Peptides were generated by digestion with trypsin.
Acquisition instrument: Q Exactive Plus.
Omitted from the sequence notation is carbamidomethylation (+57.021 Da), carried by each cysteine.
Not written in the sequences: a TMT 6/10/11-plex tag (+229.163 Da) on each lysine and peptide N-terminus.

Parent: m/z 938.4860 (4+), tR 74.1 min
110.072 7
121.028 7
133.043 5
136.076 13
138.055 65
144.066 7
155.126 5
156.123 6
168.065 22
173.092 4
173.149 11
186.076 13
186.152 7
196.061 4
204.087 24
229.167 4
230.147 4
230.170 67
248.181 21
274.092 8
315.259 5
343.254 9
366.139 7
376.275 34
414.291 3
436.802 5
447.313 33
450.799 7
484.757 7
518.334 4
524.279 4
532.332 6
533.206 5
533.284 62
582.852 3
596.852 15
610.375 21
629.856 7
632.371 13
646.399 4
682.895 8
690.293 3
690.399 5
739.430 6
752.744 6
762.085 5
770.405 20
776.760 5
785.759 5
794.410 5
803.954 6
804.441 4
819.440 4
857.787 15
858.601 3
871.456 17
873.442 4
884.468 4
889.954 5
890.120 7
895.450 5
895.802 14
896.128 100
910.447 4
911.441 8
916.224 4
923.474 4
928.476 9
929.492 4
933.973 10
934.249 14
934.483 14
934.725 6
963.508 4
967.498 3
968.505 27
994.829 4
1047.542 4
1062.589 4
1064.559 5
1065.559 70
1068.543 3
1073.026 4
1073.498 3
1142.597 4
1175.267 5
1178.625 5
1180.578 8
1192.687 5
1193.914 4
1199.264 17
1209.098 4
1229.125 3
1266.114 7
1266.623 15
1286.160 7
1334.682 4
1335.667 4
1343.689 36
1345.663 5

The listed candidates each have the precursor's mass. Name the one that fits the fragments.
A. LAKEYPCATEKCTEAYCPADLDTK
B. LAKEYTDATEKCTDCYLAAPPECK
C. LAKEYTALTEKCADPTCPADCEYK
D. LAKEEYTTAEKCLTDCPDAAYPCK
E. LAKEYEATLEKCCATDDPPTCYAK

Candidate E, LAKEYEATLEKCCATDDPPTCYAK. The number of matched b and y ions is 6 for A, 6 for B, 6 for C, 6 for D and 30 for E.

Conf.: almost certain
Fragment matches: 133.043 immonium C(cam); 136.076 immonium Y; 173.092 int AT; 230.170 whole tag; 315.259 a1; 343.254 b1; 376.275 y1; 414.291 b2; 447.313 y2; 450.799 b4^2; 484.757 y6^2; 524.279 y7-H2O^2; 532.332 b5^2; 533.284 y7^2; 596.852 b6^2; 610.375 y3; 632.371 b7^2; 682.895 b8^2; 690.293 int PPTCYA; 739.430 b9^2; 762.085 b13^3; 770.405 y4; 785.759 b14^3; 803.954 b10^2; 819.440 b15^3; 857.787 b16^3; 871.456 y5; 896.128 b17^3; 928.476 b18^3; 933.973 precursor-H2O^4; 968.505 y6; 1047.542 y7-H2O; 1062.589 b12^2; 1065.559 y7; 1073.026 y14^2; 1180.578 y8; 1192.687 b6; 1286.160 b16^2; 1334.682 b17-H2O^2; 1343.689 b17^2